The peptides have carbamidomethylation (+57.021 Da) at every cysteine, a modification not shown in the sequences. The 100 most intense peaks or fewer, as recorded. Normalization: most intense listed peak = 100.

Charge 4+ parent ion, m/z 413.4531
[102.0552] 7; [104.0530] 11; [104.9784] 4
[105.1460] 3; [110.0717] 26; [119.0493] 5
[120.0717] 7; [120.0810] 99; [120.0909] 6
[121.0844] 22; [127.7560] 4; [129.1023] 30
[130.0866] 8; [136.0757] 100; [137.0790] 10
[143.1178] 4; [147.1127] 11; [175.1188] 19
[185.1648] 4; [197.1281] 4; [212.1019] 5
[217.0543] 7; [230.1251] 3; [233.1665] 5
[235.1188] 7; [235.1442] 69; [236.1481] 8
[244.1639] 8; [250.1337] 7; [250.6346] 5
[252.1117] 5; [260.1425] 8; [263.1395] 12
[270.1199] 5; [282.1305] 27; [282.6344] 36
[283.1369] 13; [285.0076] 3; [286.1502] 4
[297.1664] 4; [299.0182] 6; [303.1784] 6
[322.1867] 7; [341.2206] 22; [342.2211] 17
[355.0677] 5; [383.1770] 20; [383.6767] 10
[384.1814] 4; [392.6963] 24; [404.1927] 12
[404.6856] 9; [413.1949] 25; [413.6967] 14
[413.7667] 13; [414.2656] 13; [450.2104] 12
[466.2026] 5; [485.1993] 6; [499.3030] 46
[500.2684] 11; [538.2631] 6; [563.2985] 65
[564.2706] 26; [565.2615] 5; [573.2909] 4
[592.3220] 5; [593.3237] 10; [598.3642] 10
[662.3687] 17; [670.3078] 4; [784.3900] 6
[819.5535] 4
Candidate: MKHNNELPNNHFR
Conf.: firm, 99%
Theoretical neutral mass: 1649.7845 Da | Mass error: -0.7 ppm | Source protein: 60S ribosomal protein L13 (H312_00485, A0A059F406) | Protein's organism: Anncaliia algerae | Order taken from the database: M1-K2, H3-E6, P8-N9
Peaks accounted for:
- y1, 175.1188
- y2, 322.1867
- y3^2, 230.1251
- y4, 573.2909
- y6, 784.3900
- y6^2, 392.6963
- b2, 260.1425
- b6^3, 252.1117
- y5-17, 670.3078
- immonium E, 102.0552
- immonium M, 104.0530
- immonium H, 110.0717
- immonium F, 120.0810
- immonium F+i, 121.0844

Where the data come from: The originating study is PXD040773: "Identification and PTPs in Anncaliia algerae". Sample origin: Anncaliia algerae. The study sought new polar tube proteins of the microsporidian Anncaliia algerae. Polar tubes were purified from germinated spores, and their proteins were extracted in three ways (total extract, SDS extract, and sequential SDS then DTT extract) and identified by LC-MS/MS. Conditions of this sample: material: purified polar tubes from germinated spores; extract: 2.5% SDS extract. Protein cleavage by trypsin. The spectra come from Q Exactive HF, and fragmentation was by HCD.